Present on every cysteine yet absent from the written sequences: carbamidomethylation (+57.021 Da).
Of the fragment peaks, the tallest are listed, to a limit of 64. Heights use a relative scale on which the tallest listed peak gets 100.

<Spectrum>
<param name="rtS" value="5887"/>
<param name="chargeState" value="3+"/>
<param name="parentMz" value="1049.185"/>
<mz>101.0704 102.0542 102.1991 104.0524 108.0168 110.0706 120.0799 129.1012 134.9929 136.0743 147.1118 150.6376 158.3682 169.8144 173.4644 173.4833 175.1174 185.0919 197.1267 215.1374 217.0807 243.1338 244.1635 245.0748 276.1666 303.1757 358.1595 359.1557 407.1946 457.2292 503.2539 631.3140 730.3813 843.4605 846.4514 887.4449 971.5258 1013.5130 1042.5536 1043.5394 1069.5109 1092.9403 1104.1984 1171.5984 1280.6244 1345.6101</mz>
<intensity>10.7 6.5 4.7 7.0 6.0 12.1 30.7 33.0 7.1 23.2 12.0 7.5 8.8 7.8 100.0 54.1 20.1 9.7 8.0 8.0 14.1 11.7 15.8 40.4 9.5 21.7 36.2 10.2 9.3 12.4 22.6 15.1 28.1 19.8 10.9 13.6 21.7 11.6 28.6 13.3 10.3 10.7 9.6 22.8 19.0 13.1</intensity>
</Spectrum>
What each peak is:
- 175.1174: y1
- 303.1757: y2
- 503.2539: y4
- 631.3140: y5
- 730.3813: y6
- 843.4605: y7
- 971.5258: y8
- 1042.5536: y9
- 1171.5984: y10
- 1280.6244: y22++
- 245.0748: b2
- 358.1595: b3
- 457.2292: b4
- 217.0807: a2
- 215.1374: int. EL-CO
- 243.1338: int. EL
- 101.0704: immonium Q
- 102.0542: immonium E
- 120.0799: immonium F
Putative IDs: {"DELVEFQEGSRELEAELEAQLVQAEQR": "99%"}
Mods: none
Elemental formula: C133H213N37O51
Explained intensity: 47%
Source protein: Nuclear distribution protein nudE-like 1 (NDEL1, Q9GZM8)
Position in protein: 35-61
Taxon: Homo sapiens
Residues whose order the peaks leave open: D1-E2, F6-L17, A24-E25

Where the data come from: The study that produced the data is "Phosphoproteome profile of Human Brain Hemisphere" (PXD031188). The sample derives from Homo sapiens. Tissue lysis with protease/phosphatase inhibitors, DTT/iodoacetamide, trypsin digestion, desalting, TiO2 phosphopeptide enrichment; label-free LC-MS/MS on Orbitrap Fusion, MaxQuant analysis. The sample: material: brain, cerebellar vermis; hemisphere: left; extract: TiO2 phosphopeptide enrichment. Cleavage enzyme: trypsin. Measured on Orbitrap Fusion (HCD).